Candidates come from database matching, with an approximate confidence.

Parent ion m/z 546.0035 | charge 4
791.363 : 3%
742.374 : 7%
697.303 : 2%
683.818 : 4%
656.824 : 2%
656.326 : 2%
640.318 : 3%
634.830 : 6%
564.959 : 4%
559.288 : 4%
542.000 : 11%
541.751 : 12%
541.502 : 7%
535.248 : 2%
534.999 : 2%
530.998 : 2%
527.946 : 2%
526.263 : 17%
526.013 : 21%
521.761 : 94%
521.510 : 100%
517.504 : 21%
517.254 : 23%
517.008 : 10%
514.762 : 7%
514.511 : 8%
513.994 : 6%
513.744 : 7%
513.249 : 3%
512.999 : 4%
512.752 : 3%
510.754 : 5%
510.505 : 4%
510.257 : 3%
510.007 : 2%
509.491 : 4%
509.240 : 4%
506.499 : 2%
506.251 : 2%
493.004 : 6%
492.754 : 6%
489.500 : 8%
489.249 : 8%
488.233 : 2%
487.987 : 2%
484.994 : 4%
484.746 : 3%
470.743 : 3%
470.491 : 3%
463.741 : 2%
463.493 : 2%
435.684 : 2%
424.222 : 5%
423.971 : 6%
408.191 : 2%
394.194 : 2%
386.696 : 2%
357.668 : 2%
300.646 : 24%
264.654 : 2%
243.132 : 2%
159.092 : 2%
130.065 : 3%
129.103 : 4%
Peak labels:
435.684  y6++
683.818  y11++
791.363  y13++
243.132  b4++
300.646  b5++
357.668  b6++
408.191  b7++
656.326  b12++
386.696  y6-H3PO4++
634.830  y11-H3PO4++
742.374  y13-H3PO4++
697.303  b6-NH3
521.510  parent-H3PO4++++
541.502  parent-H2O++++
541.751  parent-NH3++++
159.092  immonium W
521.761  parent-H3PO4++++ M+1
542.000  parent-NH3++++ M+1
656.824  b12++ M+1
Call: DRRGDNTPAKAERRS[+79.9663]WGE
Reliability: highly likely
Also possible: none
Elemental formula: C85H138N33O33P
Matched intensity: 54%
Bonds covered: 5 of 17

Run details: Sampled organism(s): Trichoplusia ni. Human UBR4/KCMF1/CALM1 E4 ubiquitin ligase complexes (wild type and deletions of the KCMF1 ZZ-DZB domain, the UBR4 BS2 domain or the UBR4 UBL domain) were purified from insect cells. LC-MS identified insect proteins that copurify with the complexes, looking for proteins lost on domain deletion. Digests with three proteases were used to map the native N-termini of the copurified proteins. Each run is a combined search result covering several complex variants. Experimental condition: strain: High Five cells; material: purified recombinant human UBR4/KCMF1/CALM1 complex with copurified insect proteins; extract: HisTrap affinity and size-exclusion purification. Peptides were produced with Asp-N as the protease. Spectra from Orbitrap Exploris 480, fragmentation method HCD.